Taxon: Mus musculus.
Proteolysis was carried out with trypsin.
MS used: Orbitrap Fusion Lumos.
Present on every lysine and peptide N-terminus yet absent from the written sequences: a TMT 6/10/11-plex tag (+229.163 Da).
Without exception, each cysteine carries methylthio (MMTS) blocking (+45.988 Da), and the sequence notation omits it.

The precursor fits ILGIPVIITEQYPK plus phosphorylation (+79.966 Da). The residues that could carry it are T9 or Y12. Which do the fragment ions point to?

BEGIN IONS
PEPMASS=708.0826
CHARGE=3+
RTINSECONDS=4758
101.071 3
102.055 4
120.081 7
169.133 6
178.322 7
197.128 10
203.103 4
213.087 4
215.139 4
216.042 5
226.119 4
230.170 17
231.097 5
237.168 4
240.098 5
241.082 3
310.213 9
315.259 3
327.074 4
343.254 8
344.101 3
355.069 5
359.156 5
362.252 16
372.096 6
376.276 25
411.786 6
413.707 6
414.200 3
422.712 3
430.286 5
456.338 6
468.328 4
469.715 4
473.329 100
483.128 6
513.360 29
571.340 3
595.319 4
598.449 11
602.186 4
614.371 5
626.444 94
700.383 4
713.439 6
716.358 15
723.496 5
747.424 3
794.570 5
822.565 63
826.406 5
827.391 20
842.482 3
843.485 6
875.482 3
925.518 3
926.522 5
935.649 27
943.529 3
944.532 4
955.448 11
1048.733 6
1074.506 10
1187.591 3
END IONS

The peptide is ILGIPVIITEQY[+79.9663]PK; the site is Y12. Ion evidence (y4 2+ at 422.712 and y3 at 716.358) fits Y12, not T9.

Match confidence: 99%
Labelled peaks: 376.28: y1, 473.33: y2, 237.17: y2 2+, 716.36: y3, 422.71: y4 2+, 1074.51: y6, 1187.59: y7, 343.25: b1, 456.34: b2, 513.36: b3, 626.44: b4, 723.50: b5, 822.57: b6, 935.65: b7, 1048.73: b8, 826.41: y4-H2O, 827.39: y4-NH3, 414.20: y4-NH3 2+, 955.45: y5-H2O, 315.26: a1, 598.45: a4, 794.57: a6, 169.13: int. PV-CO, 197.13: int. PV, 203.10: int. TE-CO, 213.09: int. TE-H2O, 215.14: int. IT, 231.10: int. TE, 310.21: int. IPV, 344.10: int. QY[+79.9663]-CO, 359.16: int. TEQ, 372.10: int. QY[+79.9663], 602.19: int. TEQY[+79.9663], 101.07: imm. Q, 102.06: imm. E, 216.04: imm. Y(ph), 230.17: tag ion